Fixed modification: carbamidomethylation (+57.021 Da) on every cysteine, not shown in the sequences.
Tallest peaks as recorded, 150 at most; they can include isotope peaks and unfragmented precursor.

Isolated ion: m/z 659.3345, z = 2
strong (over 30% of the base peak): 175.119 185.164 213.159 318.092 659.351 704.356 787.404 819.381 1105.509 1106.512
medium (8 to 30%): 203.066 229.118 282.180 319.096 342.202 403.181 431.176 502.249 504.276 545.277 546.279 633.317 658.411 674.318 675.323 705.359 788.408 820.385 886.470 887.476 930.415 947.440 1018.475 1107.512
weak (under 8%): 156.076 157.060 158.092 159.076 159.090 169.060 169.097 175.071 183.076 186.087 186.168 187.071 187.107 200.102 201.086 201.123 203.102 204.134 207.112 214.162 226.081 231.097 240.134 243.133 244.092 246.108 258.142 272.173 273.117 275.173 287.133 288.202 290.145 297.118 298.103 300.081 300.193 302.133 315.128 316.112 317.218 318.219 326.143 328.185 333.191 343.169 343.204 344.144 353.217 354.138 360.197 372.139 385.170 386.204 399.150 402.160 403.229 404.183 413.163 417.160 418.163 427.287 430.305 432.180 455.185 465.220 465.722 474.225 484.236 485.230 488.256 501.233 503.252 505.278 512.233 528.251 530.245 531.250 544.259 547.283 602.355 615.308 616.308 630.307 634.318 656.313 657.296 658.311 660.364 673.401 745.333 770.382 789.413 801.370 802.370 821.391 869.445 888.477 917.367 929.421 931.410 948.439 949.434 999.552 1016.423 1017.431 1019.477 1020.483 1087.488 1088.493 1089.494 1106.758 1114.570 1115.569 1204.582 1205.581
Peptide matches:
#1 IVSAQDAETLDR	very strong, 99%
Modifications: none; Theoretical neutral mass: 1316.6572 Da; Bonds covered: 11 of 11; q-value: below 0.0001; Taxon: Ruegeria pomeroyi; Measured neutral mass: 1316.654 Da
Peak identities:
mz,ion
175.119,y1
290.145,y2
403.229,y3
504.276,y4
633.317,y5
704.356,y6
819.381,y7
947.440,y8
474.225,y8++
1018.475,y9
1105.509,y10
1204.582,y11
213.159,b2
300.193,b3
158.092,y1-NH3
273.117,y2-NH3
386.204,y3-NH3
615.308,y5-H2O
801.370,y7-H2O
930.415,y8-NH3
465.220,y8-H2O++
501.233,y9-NH3++
544.259,y10-H2O++
282.180,b3-H2O
353.217,b4-H2O
185.164,a2
159.076,int. SA
169.097,int. VS-H2O
183.076,int. AE-H2O
187.071,int. DA
187.107,int. VS
200.102,int. AQ
201.086,int. AE
201.123,int. LD-CO
203.102,int. ET-CO
229.118,int. LD
231.097,int. ET
240.134,int. VSA-H2O
244.092,int. QD
258.142,int. VSA
287.133,int. SAQ
298.103,int. DAE-H2O
302.133,int. AET
315.128,int. AQD
316.112,int. DAE
402.160,int. SAQD
417.160,int. DAET
186.168,a2 iso1
214.162,b2 iso1
418.163,int. DAET iso1
465.722,y8-H2O++ iso1
505.278,y4 iso1
616.308,y5-H2O iso1
634.318,y5 iso1
705.359,y6 iso1
802.370,y7-H2O iso1
820.385,y7 iso1
821.391,y7 iso2
931.410,y8-NH3 iso1
948.439,y8 iso1
949.434,y8 iso2
1019.477,y9 iso1
1020.483,y9 iso2
1106.512,y10 iso1
1107.512,y10 iso2
1205.581,y11 iso1
Likely also present: SDDLVLEGQGQR (2+), giving b2 203.066, b3 318.092, y3 360.197, b4 431.176, y4 488.256, b5 530.245, y5 545.277, y6 674.318, y7 787.404, y8 886.470, y9 999.552

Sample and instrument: Species in the dataset: Alteromonas macleodii and Ruegeria pomeroyi DSS-3. Conditions of this sample: strain: DSS-3; material: cells; medium: acetate. Protease: trypsin. MS instrument: Orbitrap Fusion.